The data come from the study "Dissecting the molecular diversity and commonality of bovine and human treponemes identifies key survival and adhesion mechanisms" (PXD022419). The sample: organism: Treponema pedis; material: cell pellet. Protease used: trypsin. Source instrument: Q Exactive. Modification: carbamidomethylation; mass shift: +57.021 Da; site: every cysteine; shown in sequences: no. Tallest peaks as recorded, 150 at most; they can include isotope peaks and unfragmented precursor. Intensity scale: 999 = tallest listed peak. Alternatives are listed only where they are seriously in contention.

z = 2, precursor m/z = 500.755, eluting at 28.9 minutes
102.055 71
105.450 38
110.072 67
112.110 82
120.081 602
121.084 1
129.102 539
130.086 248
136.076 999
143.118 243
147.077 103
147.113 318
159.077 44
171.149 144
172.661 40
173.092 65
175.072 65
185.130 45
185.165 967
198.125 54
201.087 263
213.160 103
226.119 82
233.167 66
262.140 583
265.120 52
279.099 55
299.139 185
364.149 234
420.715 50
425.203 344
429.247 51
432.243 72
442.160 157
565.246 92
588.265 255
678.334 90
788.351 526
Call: VIAEYYDK (prob. 99%)
PTMs: none | Matched intensity: 72% | Backbone bonds with an ion: 5 of 7 | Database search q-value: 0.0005 | Order not shown by the fragments: V1-I2, A3-E4
Ion assignments: 136.076 imm(Y), 185.165 a2, 262.140 y2, 129.102 y1-H2O, 788.351 y6, 425.203 y3, 147.113 y1, 201.087 internal-AE, 588.265 y4, 130.086 y1-NH3, 364.149 internal-AEY, 442.160 internal-YYD, 213.160 b2, 102.055 imm(E), 173.092 internal-AE-CO, 279.099 internal-YD, 185.130 internal-IA